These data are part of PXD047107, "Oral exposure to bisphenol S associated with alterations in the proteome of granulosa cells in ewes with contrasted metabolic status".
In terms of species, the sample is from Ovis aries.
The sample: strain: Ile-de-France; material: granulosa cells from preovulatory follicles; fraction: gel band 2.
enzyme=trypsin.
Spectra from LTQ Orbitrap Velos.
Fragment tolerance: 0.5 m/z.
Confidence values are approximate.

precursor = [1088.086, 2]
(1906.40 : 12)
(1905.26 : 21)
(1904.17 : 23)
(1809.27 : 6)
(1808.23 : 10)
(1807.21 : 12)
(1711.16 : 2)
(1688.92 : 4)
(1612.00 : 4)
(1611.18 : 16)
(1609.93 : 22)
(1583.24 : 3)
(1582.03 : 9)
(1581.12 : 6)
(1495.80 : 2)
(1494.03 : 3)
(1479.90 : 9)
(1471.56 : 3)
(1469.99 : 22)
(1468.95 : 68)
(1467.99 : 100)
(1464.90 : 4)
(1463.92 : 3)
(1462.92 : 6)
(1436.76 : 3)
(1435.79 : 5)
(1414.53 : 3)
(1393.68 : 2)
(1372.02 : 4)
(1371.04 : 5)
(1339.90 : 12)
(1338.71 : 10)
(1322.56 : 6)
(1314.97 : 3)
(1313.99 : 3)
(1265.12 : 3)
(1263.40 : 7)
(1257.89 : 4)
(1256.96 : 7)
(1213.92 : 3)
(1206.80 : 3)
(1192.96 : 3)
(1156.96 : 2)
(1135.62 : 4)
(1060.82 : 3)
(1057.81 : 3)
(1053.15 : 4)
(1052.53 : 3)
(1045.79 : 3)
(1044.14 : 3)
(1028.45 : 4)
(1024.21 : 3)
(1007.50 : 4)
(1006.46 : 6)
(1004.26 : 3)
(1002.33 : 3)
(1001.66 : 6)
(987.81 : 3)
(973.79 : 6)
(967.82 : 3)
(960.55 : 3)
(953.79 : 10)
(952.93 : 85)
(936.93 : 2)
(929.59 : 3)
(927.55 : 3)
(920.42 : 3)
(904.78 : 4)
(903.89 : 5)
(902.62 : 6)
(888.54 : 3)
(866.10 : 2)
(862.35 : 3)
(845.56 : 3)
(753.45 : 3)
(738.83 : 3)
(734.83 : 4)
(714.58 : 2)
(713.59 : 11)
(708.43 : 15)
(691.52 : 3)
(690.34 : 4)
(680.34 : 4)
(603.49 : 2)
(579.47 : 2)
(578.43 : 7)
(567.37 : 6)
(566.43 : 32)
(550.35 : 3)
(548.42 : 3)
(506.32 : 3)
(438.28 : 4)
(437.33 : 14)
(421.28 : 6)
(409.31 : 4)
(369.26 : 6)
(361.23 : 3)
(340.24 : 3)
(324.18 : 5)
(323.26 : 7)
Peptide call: C[Propionamide]PPPELPGGPSVFIFPPKPK (70%)
Explained peaks: 369.26 -> b3; 548.42 -> y5-H2O; 566.43 -> y5; 708.43 -> b6; 713.59 -> y6; 714.58 -> y6 iso1; 952.93 -> y18++; 973.79 -> y8; 1256.96 -> y11; 1257.89 -> y11 iso1; 1313.99 -> y12; 1371.04 -> y13; 1372.02 -> y13 iso1; 1462.92 -> b14; 1463.92 -> b14 iso1; 1467.99 -> y14; 1468.95 -> y14 iso1; 1581.12 -> y15; 1582.03 -> a15; 1609.93 -> b15; 1688.92 -> b16-H2O; 1807.21 -> y17; 1808.23 -> y17 iso1; 1904.17 -> y18; 1905.26 -> y18 iso1